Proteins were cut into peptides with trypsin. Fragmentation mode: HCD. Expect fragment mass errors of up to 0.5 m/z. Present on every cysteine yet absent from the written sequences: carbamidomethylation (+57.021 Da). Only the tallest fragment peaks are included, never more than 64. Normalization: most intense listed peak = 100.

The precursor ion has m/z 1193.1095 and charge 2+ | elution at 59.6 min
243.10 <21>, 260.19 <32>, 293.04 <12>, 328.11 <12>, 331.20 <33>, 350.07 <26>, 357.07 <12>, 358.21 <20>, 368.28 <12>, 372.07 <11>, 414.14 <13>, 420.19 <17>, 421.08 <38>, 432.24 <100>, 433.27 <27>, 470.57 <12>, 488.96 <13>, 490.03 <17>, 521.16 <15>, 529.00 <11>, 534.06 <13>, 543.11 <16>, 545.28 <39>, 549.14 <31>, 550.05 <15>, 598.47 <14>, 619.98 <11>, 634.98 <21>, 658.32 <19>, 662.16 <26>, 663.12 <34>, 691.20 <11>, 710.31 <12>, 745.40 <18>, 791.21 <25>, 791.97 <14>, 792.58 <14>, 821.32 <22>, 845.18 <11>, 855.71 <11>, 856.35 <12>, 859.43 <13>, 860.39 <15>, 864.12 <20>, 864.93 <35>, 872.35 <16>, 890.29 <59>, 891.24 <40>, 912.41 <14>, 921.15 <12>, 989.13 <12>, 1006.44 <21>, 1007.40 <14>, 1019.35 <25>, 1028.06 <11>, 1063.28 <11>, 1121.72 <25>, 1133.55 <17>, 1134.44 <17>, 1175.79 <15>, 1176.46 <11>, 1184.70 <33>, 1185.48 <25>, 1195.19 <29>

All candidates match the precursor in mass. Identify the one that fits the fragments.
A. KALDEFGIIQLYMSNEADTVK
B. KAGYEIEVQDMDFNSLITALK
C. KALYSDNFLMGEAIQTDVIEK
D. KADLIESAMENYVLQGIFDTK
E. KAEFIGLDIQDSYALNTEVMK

Pick B, KAGYEIEVQDMDFNSLITALK. Matches among the b and y ions: 1 for A, 20 for B, 2 for C, 1 for D and 1 for E.

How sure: very high
Ion assignments: {"243.10": "y2-NH3", "260.19": "y2", "331.20": "y3", "414.14": "y4-H2O", "420.19": "b4", "432.24": "y4", "433.27": "y4 13C", "521.16": "a5", "545.28": "y5", "549.14": "b5", "550.05": "b5 13C", "658.32": "y6", "662.16": "b6", "745.40": "y7", "791.21": "b7", "859.43": "y8", "872.35": "b8-H2O", "890.29": "b8", "891.24": "b8 13C", "1006.44": "y9", "1007.40": "y9 13C", "1121.72": "y10", "1133.55": "b10"}